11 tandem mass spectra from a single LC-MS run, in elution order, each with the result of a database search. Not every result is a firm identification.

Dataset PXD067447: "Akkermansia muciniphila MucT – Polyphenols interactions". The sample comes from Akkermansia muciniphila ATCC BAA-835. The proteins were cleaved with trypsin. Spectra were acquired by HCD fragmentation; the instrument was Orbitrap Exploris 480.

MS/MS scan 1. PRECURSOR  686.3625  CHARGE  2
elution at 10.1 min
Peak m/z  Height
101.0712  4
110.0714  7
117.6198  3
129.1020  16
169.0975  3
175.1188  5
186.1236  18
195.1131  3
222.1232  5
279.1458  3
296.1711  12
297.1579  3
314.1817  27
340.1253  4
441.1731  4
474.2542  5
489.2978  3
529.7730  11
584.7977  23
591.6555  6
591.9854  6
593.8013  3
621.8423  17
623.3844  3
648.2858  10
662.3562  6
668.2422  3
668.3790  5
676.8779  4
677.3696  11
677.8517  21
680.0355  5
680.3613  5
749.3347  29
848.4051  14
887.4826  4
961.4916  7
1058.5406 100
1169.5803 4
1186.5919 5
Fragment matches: y11 = 1058.54; y8 = 749.33; b3 = 314.18; y12-H2O++ = 584.80; parent-NH3++ = 677.85; b2 = 186.12; y9 = 848.41; b3-H2O = 296.17; y11++ = 529.77; y7 = 648.29; y10 = 961.49; y12 = 1186.59; y1 = 175.12; immonium Q = 101.07; y12-NH3 = 1169.58; b3-NH3 = 297.16; y12++ = 593.80; b6 = 623.38; b2-NH3 = 169.10
Ranking:
  GKQPLVTC(pam)GGAGGR | medium
Measured neutral mass: 1370.710 Da

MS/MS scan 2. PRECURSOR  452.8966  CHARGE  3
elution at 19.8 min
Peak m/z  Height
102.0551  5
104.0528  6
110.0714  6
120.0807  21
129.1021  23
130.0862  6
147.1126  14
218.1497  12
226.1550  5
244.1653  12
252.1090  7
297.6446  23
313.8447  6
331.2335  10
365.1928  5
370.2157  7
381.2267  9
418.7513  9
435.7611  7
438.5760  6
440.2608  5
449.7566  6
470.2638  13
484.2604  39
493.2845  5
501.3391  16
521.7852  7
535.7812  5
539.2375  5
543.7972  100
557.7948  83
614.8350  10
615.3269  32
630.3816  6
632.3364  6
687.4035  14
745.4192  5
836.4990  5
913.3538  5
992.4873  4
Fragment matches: y1-H2O = 129.10; y5 = 501.34; y7 = 687.40; y1 = 147.11; y2 = 218.15; y3 = 331.23; y1-NH3 = 130.09; immonium H = 110.07; immonium M = 104.05; y6 = 630.38; b4 = 539.24; immonium E = 102.06; b3 = 365.19; y9 = 992.49
Ranking:
  LNHC(pam)MGEGLLAK | fairly high
Precursor error: -0.7 ppm; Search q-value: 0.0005; Measured neutral mass: 1355.668 Da

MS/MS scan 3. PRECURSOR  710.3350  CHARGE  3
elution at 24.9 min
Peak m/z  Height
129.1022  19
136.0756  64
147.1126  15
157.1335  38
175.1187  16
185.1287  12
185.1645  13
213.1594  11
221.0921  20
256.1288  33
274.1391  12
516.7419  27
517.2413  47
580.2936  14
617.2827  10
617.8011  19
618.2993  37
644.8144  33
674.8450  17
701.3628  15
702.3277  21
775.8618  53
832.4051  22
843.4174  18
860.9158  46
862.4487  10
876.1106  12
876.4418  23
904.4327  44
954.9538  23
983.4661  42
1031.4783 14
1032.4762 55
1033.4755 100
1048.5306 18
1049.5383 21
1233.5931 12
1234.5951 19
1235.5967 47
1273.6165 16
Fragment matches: immonium Y = 136.08; y12++ = 775.86; y14++ = 860.92; y15++ = 904.43; y17++ = 983.47; y10++ = 644.81; y16++ = 954.95; y13++ = 832.41; y11++ = 702.33; b2 = 221.09; y1 = 175.12; y9++ = 580.29
Ranking:
  YGTSGLFDEGSC(pam)HPYLRR | medium
Measured neutral mass: 2127.983 Da

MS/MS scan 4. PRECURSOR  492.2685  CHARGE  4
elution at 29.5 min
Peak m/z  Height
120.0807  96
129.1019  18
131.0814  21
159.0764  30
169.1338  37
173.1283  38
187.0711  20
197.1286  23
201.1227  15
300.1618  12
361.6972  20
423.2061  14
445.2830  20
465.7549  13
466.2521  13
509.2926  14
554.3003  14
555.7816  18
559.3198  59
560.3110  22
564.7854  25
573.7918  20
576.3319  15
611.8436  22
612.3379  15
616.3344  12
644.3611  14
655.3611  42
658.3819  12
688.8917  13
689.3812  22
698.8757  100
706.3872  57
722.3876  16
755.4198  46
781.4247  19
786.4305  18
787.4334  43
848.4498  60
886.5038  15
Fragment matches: immonium F = 120.08; y5 = 559.32; y6 = 706.39; b11-H2O++ = 564.79; b11++ = 573.79; y1-H2O = 129.10; b8++ = 423.21
Ranking:
  TRDASKDALTSIFNGQIK isolated at M+1 | fairly high
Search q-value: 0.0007; Measured neutral mass: 1965.045 Da (M+1 peak)

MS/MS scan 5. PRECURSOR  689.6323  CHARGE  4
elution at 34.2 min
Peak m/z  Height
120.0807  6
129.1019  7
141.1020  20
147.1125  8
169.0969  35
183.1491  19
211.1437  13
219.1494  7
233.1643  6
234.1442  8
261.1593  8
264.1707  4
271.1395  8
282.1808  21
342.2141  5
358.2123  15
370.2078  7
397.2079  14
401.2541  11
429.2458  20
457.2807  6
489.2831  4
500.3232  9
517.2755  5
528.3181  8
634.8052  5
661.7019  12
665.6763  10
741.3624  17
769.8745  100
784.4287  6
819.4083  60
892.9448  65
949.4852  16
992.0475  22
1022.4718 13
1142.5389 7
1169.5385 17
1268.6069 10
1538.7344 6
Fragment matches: none
Ranking: not identified
Measured neutral mass: 2754.500 Da

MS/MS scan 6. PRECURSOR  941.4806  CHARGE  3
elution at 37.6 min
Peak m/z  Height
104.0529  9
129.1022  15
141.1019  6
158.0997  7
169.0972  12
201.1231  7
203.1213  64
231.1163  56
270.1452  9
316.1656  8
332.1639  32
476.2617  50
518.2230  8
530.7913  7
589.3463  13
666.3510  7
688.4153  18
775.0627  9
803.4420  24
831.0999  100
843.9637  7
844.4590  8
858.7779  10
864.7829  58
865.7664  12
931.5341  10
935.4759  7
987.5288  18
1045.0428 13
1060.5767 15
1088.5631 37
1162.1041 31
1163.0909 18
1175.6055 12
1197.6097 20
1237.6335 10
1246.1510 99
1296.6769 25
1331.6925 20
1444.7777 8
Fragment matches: a2 = 203.12; b2 = 231.12; y4 = 476.26; y19++ = 1088.56; b3 = 332.16; y7 = 803.44; y12 = 1331.69; y21++ = 1197.61; y17++ = 987.53; y6 = 688.42; y9 = 1060.58; y18++ = 1045.04; y5 = 589.35; internal-PA = 169.10; y10 = 1175.61; y22-NH3++ = 1237.63; y8 = 931.53; immonium M = 104.05; internal-TPA = 270.15; y15++ 13C = 844.46; y13 = 1444.78; internal-PAFSD = 518.22; internal-PAF = 316.17; y9++ = 530.79; y12++ = 666.35; parent-H2O+++ = 935.48; y15++ = 843.96; internal-VT = 201.12; internal-PA-CO = 141.10
Ranking:
  MVTPAFSDC(pam)INKLGVDEKDVIPFGR | medium
Measured neutral mass: 2821.420 Da

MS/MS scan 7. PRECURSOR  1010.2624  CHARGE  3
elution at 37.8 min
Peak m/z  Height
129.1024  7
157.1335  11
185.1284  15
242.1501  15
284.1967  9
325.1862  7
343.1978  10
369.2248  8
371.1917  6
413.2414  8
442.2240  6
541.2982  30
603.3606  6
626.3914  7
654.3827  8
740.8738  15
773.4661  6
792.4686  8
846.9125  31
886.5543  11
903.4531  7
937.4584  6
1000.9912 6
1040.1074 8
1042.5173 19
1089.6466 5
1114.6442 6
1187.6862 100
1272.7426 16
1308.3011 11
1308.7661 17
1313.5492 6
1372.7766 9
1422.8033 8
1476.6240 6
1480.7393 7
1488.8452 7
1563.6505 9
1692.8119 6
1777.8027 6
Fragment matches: y22++ = 1187.69; b6 = 541.30; y24++ = 1272.74; internal-AGI = 242.15; b2 = 185.13; a2 = 157.13; b3 = 284.20; y26++ = 1372.78; b4 = 413.24; b7 = 654.38; y19++ = 1040.11; y14-H2O++ = 792.47; y13 = 1488.85; y1-H2O = 129.10; a7 = 626.39; internal-PVVGHI = 603.36; internal-EAGI = 371.19; y20++ = 1089.65
Ranking:
  AIVEAGIPVVGHIGLLPQKVLEEGGYKIK isolated at M+1 | fairly high
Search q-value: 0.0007; Measured neutral mass: 3027.765 Da (M+1 peak)

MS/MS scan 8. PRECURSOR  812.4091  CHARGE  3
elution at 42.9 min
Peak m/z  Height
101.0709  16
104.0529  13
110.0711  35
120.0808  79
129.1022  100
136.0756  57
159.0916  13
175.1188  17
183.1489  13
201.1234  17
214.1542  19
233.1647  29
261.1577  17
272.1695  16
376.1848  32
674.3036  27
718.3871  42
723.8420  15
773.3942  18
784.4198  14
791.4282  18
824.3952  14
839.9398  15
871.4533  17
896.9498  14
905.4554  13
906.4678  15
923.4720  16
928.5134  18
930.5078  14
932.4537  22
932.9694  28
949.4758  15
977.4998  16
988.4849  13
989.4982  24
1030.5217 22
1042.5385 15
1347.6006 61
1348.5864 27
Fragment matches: y1-H2O = 129.10; immonium F = 120.08; y10 = 1347.60; b6 = 718.39; b3 = 376.18; a2 = 233.16; y10++ = 674.30; y17++ = 1030.52; b2 = 261.16; immonium Q = 101.07; y11++ = 723.84; immonium W = 159.09
Ranking:
  FLDLTQATVVPDWLEC(pam)DRDK | very low
Measured neutral mass: 2434.205 Da

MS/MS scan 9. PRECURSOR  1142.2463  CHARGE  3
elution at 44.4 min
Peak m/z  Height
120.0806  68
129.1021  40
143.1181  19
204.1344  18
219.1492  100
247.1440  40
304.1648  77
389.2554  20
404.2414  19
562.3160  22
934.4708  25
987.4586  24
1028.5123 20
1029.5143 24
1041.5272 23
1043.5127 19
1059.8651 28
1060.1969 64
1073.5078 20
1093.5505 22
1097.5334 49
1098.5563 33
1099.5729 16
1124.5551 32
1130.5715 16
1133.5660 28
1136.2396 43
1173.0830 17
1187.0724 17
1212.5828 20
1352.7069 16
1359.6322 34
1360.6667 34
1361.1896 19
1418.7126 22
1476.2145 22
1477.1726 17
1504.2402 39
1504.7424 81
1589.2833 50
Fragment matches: a2 = 219.15; y26++ 13C = 1504.74; b3 = 304.16; immonium F = 120.08; y28+++ 13C = 1060.20; y28++ = 1589.28; y10 = 1097.53; parent-NH3+++ = 1136.24; b2 = 247.14; y1-H2O = 129.10; y26++ = 1504.24; y12 = 1359.63; y28+++ = 1059.87; y9 = 934.47; y6 = 562.32; y2 = 204.13; y20++ = 1173.08
Ranking:
  FVGLGDDYLVVRFNKQNVFDYGWESASLGK isolated at M+1 | medium
  FVGLGDDYLVVRFNKQN(deam)VFDYGWESASLGK | very low
  FVGLGDDYLVVRFN(deam)KQNVFDYGWESASLGK | very low
A deamidated peptide is hard to tell from a heavier isotope of the unmodified one.
Measured neutral mass: 3423.717 Da (M+1 peak)

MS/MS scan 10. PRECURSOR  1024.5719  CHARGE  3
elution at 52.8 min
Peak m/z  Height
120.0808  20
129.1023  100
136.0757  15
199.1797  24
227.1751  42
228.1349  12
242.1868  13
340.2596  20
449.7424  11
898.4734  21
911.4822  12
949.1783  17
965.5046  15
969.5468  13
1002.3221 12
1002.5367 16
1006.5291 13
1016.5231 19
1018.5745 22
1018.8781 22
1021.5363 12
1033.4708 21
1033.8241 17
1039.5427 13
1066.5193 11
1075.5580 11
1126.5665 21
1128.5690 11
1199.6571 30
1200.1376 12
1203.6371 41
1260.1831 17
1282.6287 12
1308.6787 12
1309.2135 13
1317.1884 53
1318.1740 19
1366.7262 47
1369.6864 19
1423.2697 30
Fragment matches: none
Ranking: no reliable match
Measured neutral mass: 3070.694 Da

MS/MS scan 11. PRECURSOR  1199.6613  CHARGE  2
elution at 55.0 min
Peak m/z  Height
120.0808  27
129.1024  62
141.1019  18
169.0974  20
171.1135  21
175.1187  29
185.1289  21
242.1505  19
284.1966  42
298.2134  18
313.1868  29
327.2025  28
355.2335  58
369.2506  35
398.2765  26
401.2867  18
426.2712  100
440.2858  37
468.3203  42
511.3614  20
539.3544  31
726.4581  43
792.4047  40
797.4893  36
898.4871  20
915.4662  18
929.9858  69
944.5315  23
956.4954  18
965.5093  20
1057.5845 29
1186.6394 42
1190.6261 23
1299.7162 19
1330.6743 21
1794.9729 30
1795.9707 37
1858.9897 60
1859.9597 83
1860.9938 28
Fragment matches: y16++ = 929.99; y16 = 1858.99; y6 = 726.46; b3 = 284.20; b5 = 468.32; y10 = 1186.64; y16-CH4SO 13C = 1795.97; y7 = 797.49; internal-AILA = 369.25; b6 = 539.35; y16-CH4SO = 1794.97; y19++ = 1057.58; y1 = 175.12; immonium F = 120.08; parent-NH3++ = 1190.63; y8 = 944.53; internal-AI = 185.13; b2 = 171.11; internal-AP = 169.10; a6 = 511.36; y17++ = 965.51; y11 = 1299.72; internal-AP-CO = 141.10; y3 = 401.29; internal-AIL = 298.21; y17-H2O++ = 956.50
Ranking:
  VAILAAPGFEEIELM(ox)APLDILR isolated at M+1 | high
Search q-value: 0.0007; Measured neutral mass: 2397.308 Da (M+1 peak)